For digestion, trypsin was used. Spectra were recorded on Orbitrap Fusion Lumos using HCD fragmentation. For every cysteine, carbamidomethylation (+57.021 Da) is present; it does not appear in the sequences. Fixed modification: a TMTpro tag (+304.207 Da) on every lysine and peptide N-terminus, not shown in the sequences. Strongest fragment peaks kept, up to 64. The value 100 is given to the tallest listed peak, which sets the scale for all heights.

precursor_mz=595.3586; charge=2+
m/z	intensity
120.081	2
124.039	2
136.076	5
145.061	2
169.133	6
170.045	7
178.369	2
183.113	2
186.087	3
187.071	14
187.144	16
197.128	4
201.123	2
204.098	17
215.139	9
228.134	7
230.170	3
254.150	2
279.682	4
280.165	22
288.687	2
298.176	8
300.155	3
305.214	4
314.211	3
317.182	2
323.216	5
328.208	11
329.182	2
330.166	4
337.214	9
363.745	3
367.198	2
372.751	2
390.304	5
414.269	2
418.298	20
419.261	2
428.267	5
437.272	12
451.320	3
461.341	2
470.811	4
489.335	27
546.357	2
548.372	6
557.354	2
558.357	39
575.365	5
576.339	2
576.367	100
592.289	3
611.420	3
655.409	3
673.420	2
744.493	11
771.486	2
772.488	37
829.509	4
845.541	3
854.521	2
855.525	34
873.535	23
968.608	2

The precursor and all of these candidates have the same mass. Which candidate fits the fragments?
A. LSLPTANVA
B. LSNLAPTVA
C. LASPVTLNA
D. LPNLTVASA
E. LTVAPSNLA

Candidate C, LASPVTLNA. Ion types: b and y; matched: 1 for A, 1 for B, 8 for C, 1 for D and 3 for E.

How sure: 99%
Fragment ions: 576.367 is b3+, 558.357 is b3-H2O+, 772.488 is b5+, 855.525 is b6-H2O+, 489.335 is b2+, 873.535 is b6+, 280.165 is internal PVT-H2O, 418.298 is b1+, 204.098 is y2+, 187.144 is internal TL-CO, 187.071 is y2-NH3+, 744.493 is a5+, 215.139 is internal TL, 298.176 is internal PVT, 228.134 is internal LN, 169.133 is internal PV-CO, 548.372 is a3+, 390.304 is a1+, 305.214 is tag ion, 197.128 is internal PV, 186.087 is y2-H2O+, 300.155 is y3-NH3+, 655.409 is b4-H2O+, 845.541 is a6+, 673.420 is b4+, 317.182 is y3+, 201.123 is internal VT, 329.182 is internal TLN, 183.113 is internal VT-H2O, 968.608 is b7-H2O+, 461.341 is a2+